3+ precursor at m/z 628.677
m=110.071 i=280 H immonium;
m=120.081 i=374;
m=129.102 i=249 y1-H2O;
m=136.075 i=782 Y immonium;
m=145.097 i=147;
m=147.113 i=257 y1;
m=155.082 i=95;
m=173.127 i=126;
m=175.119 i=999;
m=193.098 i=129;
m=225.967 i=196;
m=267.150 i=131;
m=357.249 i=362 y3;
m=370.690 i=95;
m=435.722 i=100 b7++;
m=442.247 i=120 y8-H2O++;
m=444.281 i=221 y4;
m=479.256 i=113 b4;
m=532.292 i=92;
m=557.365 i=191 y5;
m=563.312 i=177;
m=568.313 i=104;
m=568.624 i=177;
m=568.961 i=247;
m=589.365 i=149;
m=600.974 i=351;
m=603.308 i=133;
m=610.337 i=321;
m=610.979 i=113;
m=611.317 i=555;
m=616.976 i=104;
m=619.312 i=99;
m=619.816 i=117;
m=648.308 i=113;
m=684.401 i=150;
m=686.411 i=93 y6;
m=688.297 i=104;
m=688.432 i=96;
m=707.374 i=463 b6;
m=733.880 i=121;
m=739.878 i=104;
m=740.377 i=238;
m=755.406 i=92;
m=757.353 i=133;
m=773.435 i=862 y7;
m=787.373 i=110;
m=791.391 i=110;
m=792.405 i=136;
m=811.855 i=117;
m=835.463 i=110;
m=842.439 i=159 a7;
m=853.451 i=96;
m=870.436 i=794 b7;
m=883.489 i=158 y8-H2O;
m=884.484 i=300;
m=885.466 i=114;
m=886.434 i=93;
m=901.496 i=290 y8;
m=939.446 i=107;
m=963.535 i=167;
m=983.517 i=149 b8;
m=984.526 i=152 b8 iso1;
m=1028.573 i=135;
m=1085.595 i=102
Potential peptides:
#1 ILHDVEYLQSELSPLK	high, 99%
Modified residues: none | Formula: C86H138N20O27 | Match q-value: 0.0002 | Residues whose order the peaks leave open: I1-D4, V5-E6, P14-L15

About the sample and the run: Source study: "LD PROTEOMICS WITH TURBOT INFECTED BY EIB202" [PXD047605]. The sample under study is from Scophthalmus maximus. Sample conditions: material: liver lipid droplets; time: 48 hours post-injection; treatment: PBS injection (control). Digestion was done with trypsin. Data were collected with HCD fragmentation on Q Exactive HF.